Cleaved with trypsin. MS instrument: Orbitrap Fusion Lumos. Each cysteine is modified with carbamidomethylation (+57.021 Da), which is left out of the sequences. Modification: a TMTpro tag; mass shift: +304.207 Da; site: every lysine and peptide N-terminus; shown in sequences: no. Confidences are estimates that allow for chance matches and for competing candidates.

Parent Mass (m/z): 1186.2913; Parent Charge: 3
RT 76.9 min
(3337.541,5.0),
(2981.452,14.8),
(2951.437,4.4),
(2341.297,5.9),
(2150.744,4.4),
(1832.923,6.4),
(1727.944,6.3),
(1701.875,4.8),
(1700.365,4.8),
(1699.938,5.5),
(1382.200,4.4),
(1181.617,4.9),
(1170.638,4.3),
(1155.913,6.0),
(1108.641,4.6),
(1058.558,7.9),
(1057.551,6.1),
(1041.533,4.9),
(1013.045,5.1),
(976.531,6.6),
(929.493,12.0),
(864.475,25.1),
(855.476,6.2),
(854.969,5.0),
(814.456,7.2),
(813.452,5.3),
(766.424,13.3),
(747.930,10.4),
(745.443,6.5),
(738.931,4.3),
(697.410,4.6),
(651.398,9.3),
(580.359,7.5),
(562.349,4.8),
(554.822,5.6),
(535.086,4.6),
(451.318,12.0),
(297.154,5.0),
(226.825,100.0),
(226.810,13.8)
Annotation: 297.154 internal PQA; 451.318 y1; 554.822 b8++; 562.349 y2-H2O; 580.359 y2; 651.398 y3; 697.410 b11++; 738.931 b12-H2O++; 747.930 b12++; 766.424 y4; 813.452 b13++; 854.969 b14-H2O++; 855.476 b14-NH3++; 929.493 y5; 976.531 b16++; 1057.551 y6; 1058.558 y6 13C; 1108.641 b8; 1170.638 y7
Best match: GAPRPLPDTLATMTPQAYNSIQYDAEK (confidence 0.90)
Modifications: only the fixed ones
Calculated monoisotopic mass: 3555.8529 Da
Precursor error: -0.2 ppm
Order not fixed by the main ion series: G1-D8, T9-A11, T14-Q16, A17-S20